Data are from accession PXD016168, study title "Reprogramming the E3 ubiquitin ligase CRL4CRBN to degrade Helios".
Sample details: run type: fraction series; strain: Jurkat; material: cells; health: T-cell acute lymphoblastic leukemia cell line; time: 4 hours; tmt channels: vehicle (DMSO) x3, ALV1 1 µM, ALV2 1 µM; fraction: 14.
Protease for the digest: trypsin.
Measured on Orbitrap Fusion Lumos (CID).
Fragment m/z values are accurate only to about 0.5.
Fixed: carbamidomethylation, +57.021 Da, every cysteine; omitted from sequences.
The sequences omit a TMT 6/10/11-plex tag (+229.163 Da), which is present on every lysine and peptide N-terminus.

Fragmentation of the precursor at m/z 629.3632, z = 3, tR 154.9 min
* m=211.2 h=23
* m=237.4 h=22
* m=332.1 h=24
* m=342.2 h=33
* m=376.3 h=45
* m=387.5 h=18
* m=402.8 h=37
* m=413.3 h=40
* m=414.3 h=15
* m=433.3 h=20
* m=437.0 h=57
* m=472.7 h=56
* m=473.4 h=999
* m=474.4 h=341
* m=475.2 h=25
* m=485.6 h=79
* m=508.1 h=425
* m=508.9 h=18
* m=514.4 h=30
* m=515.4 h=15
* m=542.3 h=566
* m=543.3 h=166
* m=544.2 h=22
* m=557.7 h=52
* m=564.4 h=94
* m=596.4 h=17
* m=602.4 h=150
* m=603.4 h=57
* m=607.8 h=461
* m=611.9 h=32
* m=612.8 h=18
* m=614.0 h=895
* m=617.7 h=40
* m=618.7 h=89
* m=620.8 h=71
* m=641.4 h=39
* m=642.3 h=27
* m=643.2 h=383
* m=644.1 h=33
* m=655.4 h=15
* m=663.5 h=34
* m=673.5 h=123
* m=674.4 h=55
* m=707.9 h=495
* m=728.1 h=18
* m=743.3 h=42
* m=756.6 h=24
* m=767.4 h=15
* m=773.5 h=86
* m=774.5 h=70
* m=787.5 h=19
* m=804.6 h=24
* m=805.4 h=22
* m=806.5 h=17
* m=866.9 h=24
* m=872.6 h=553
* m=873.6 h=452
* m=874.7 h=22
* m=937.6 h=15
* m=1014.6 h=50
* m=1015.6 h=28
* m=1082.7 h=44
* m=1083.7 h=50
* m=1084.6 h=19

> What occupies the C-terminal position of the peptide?
That is lysine (K).

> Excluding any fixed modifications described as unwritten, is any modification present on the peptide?
Modifications to report: none.

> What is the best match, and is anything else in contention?
AEETIVPLMAEPK
Est. probability: 0.99
Alternative assignments: none found

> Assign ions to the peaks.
[(237.4, "y2^2+"), (376.3, "y1"), (402.8, "y5^2+"), (437.0, "b6^2+"), (473.4, "y2"), (474.4, "y2 13C"), (485.6, "b7^2+"), (508.1, "y7^2+"), (542.3, "b8^2+"), (602.4, "y3"), (603.4, "y3 13C"), (607.8, "b9^2+"), (614.0, "y9^2+"), (643.2, "b10^2+"), (673.5, "y4"), (674.4, "y4 13C"), (707.9, "b11^2+"), (773.5, "b5"), (804.6, "y5"), (872.6, "b6"), (1014.6, "y7"), (1015.6, "y7 13C"), (1082.7, "b8")]

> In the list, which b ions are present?
b5, b6, b7, b8, b9, b10 and b11.